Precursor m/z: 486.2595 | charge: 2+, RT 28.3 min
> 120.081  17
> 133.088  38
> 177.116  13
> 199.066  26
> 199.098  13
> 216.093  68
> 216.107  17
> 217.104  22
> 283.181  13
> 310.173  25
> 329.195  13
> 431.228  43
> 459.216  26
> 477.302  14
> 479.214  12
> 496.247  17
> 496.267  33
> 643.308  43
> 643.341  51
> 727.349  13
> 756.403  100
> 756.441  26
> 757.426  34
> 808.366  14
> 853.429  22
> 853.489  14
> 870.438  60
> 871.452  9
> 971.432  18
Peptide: TNLFWYK
Est. probability: 90%
PTMs: none
Calculated mass: 970.4913 Da
Mass error: +13.6 ppm
Backbone bonds with an ion: 5 of 6
Residues whose order the peaks leave open: Y6-K7
Peaks accounted for:
310.173,y2
496.247,y3
643.308,y4
756.403,y5
870.438,y6
216.093,b2
479.214,y3-NH3
853.429,y6-NH3
199.066,b2-NH3
459.216,b4-NH3
808.366,b6-NH3
120.081,imm F
871.452,y6 M+1

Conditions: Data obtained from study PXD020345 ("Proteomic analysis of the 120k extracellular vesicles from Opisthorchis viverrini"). organism=Opisthorchis viverrini. The study characterises the proteome of purified 120k extracellular vesicles secreted by adult Opisthorchis viverrini liver flukes. The vesicles were split by sequential extraction into surface peptides released by trypsin shaving, intravesicular cargo proteins and membrane proteins. Cargo and membrane proteins were each run on a gel and cut into five slices. The sample: material: 120k extracellular vesicles from adult worm excretory/secretory products; medium: RPMI 1640 with 1% glucose; extract: intravesicular cargo proteins (sonication release); fraction: gel slice 4. Protease for the digest: trypsin. Instrument used: TripleTOF 6600.